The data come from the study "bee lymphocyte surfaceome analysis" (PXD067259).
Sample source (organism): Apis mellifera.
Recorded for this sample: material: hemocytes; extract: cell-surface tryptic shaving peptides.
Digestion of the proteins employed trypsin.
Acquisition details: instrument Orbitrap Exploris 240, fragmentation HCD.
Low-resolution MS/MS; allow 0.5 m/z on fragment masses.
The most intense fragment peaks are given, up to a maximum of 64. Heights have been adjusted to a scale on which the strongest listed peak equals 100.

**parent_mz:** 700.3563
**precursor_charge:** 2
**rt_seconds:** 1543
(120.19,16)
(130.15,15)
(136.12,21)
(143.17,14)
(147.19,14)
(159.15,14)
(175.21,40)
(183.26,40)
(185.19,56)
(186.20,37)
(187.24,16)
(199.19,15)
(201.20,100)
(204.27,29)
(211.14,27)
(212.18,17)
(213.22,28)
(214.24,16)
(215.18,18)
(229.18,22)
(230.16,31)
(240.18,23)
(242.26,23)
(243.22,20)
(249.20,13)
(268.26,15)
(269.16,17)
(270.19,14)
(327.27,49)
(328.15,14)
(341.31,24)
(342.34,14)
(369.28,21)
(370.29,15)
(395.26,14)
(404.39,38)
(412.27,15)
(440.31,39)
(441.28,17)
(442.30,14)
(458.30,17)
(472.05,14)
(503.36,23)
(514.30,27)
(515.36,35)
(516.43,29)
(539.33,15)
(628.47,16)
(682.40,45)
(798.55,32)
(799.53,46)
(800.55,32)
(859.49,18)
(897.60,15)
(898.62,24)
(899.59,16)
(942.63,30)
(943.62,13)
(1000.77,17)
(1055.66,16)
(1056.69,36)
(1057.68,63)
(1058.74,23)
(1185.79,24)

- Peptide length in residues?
  Its length is 14 residues.

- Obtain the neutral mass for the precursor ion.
  From (m/z − 1.00728) × 2 we get 1398.698 Da.

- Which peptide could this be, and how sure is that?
  EVGGDPNDIVSLGK (very strong)

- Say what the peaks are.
  * 147.19 = y1
* 204.27 = y2
* 404.39 = y4
* 503.36 = y5
* 942.63 = y9
* 472.05 = y9(2+)
* 1057.68 = y10
* 229.18 = b2
* 458.30 = b5
* 897.60 = b9
* 130.15 = y1-NH3
* 211.14 = b2-H2O
* 268.26 = b3-H2O
* 440.31 = b5-H2O
* 201.20 = a2
* 943.62 = y9 isotope
* 1058.74 = y10 isotope